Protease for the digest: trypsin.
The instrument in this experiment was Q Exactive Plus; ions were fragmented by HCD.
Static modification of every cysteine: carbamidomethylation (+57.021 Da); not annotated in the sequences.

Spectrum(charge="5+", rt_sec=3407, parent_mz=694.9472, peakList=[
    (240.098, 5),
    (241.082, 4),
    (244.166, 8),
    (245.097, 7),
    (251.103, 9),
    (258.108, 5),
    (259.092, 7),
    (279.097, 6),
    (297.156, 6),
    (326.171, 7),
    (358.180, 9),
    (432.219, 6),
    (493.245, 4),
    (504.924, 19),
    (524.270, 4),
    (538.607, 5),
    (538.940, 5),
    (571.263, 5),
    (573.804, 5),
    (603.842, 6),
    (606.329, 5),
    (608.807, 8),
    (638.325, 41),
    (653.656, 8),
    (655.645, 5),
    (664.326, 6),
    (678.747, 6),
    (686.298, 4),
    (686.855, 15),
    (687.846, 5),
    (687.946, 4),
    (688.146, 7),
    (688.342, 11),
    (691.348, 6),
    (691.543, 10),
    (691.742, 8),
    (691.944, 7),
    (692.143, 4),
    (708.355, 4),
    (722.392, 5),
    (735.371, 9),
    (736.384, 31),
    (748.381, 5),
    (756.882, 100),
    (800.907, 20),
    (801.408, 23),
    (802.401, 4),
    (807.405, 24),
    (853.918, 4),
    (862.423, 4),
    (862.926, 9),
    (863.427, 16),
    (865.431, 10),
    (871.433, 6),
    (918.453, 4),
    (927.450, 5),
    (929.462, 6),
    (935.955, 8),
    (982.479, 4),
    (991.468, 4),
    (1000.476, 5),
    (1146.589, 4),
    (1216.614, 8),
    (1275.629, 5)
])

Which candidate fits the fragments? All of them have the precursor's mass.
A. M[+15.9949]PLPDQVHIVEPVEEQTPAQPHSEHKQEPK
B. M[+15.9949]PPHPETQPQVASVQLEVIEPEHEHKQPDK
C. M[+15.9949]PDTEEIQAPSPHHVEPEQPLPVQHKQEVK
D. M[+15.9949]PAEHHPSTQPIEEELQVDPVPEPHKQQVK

The peptide is M[+15.9949]PLPDQVHIVEPVEEQTPAQPHSEHKQEPK (A). Counting the matched b and y ions gives 23 for A, 1 for B, 1 for C and 1 for D.

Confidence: very high
Labelled peaks: [(240.098, "int. EQ-H2O"), (241.082, "int. EE-H2O"), (244.166, "y2"), (245.097, "b2"), (258.108, "int. EQ"), (259.092, "int. EE"), (297.156, "int. PAQ"), (326.171, "int. LPD"), (358.180, "b3"), (504.924, "y13+++"), (524.270, "b9++"), (538.607, "y14+++"), (538.940, "y14+++ isotope"), (573.804, "b10++"), (608.807, "y10++"), (638.325, "b11++"), (664.326, "y11-NH3++"), (686.855, "b12++"), (691.348, "precursor-H2O^5"), (691.543, "precursor-NH3^5"), (691.742, "precursor-NH3^5 isotope"), (691.944, "precursor-NH3^5 2nd isotope"), (692.143, "precursor-NH3^5 3rd isotope"), (708.355, "y12++"), (736.384, "b13++"), (756.882, "y13++"), (800.907, "b14++"), (801.408, "b14++ isotope"), (807.405, "y14++"), (862.423, "y15-H2O++"), (862.926, "y15-NH3++"), (863.427, "y15-NH3++ isotope"), (865.431, "b15++"), (871.433, "y15++"), (927.450, "y16-NH3++"), (929.462, "b16++"), (935.955, "y16++"), (991.468, "y17-H2O++"), (1000.476, "y17++"), (1146.589, "b10"), (1216.614, "y10"), (1275.629, "b11")]